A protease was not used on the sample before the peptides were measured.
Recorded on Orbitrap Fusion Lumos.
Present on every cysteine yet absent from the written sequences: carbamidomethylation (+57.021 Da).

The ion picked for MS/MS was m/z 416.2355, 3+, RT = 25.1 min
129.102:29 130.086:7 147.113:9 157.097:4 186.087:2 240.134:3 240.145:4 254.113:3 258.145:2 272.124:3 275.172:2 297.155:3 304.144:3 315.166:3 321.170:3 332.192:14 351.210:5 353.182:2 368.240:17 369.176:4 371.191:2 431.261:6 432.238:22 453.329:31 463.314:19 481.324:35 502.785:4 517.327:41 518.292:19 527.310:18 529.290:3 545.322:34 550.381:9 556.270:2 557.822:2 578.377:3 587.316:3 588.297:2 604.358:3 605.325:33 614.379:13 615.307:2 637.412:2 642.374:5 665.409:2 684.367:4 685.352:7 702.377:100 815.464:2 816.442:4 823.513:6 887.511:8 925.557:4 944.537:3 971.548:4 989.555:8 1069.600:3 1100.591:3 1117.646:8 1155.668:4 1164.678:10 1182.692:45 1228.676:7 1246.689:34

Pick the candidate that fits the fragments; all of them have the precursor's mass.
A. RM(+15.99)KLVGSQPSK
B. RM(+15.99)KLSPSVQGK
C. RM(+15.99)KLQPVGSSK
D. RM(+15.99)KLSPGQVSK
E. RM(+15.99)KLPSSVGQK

E fits best.

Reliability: confident, 99%
Peak annotations: 129.102 (y1-H2O) | 130.086 (y1-NH3) | 147.113 (y1) | 157.097 (int VG) | 186.087 (int GQ) | 240.145 (b2-CH4SO) | 254.113 (int PSS-H2O) | 258.145 (y2-NH3) | 272.124 (int PSS) | 275.172 (y2) | 304.144 (b2) | 315.166 (y3-NH3) | 332.192 (y3) | 368.240 (b3-CH4SO) | 371.191 (int PSSV) | 431.261 (y4) | 432.238 (b3) | 481.324 (b4-CH4SO) | 517.327 (a4) | 518.292 (y5) | 527.310 (b4-H2O) | 545.322 (b4) | 556.270 (int PSSVGQ) | 578.377 (b5-CH4SO) | 587.316 (y6-H2O) | 588.297 (y6-NH3) | 605.325 (y6) | 614.379 (a5) | 642.374 (b5) | 665.409 (b6-CH4SO) | 684.367 (y7-H2O) | 685.352 (y7-NH3) | 702.377 (y7) | 815.464 (y8) | 816.442 (b7) | 1100.591 (b10) | 1246.689 (precursor)